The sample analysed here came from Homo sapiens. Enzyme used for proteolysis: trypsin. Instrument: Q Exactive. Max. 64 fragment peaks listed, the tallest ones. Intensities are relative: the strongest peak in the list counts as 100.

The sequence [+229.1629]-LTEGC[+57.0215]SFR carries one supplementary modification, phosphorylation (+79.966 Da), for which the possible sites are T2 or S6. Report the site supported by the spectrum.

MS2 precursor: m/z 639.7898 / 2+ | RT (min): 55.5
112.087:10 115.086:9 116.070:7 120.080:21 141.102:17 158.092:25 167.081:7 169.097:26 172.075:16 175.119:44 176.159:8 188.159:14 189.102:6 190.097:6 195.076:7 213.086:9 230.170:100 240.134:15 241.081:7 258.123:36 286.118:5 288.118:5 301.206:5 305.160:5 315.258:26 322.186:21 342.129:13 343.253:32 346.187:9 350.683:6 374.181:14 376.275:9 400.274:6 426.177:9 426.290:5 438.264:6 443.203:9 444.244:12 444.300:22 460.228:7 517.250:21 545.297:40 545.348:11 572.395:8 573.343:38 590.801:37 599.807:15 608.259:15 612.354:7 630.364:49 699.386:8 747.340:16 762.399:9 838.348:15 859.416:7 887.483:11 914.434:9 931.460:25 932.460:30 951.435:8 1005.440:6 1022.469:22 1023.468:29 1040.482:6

site: S6 | peptide: [+229.1629]-LTEGC[+57.0215]S[+79.9663]FR. S6 fits b2 at 444.300, b3 at 573.343 and b4 at 630.364; the alternative, T2, fails to.

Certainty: 99%
Annotated peaks: imm(R-NH3) at 112.087, imm(F) at 120.080, y1-NH3 at 158.092, y1 at 175.119, whole tag at 230.170, int(TEG) at 288.118, y2-NH3 at 305.160, a1 at 315.258, y2 at 322.186, b1 at 343.253, b2-H2O at 426.290, b2 at 444.300, a3 at 545.348, b3 at 573.343, precursor-H3PO4²⁺ at 590.801, y5-H3PO4 at 608.259, b4-H2O at 612.354, b4 at 630.364, y7-H3PO4 at 838.348, b6-H3PO4 at 859.416